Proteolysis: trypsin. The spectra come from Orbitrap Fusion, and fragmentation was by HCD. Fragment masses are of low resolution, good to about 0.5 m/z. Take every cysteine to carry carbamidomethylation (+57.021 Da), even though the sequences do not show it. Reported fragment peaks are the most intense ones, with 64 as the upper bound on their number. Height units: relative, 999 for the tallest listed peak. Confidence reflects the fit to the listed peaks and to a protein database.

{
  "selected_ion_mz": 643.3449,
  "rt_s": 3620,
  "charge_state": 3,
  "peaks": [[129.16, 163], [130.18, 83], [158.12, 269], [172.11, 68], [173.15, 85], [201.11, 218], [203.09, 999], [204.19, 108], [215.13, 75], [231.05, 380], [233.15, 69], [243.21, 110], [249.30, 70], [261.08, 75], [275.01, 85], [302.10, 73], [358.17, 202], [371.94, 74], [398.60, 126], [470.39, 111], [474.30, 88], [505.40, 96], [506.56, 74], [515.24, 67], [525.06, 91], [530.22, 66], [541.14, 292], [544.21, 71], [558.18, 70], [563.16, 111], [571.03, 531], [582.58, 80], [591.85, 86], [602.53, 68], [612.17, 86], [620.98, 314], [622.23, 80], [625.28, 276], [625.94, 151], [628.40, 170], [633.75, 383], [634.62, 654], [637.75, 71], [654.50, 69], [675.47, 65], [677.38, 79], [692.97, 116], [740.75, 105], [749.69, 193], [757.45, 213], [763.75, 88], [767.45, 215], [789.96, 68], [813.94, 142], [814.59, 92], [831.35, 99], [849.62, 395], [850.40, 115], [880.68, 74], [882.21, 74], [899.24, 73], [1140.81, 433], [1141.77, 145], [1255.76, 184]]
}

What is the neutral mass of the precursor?
1927.013 Da, i.e. (m/z − 1.00728) × 3.

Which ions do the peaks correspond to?
275.01 (y2), 541.14 (y4), 654.50 (y5), 767.45 (y6), 880.68 (y7), 1140.81 (y9), 571.03 (y9++), 1255.76 (y10), 628.40 (y10++), 692.97 (y11++), 749.69 (y12++), 813.94 (y13++), 849.62 (y14++), 899.24 (y15++), 231.05 (b2), 302.10 (b3), 544.21 (b5), 525.06 (b9++), 129.16 (y1-H2O), 203.09 (a2), 1141.77 (y9 13C)

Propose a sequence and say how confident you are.
- MVAELEDPYILIHEKK [0.99]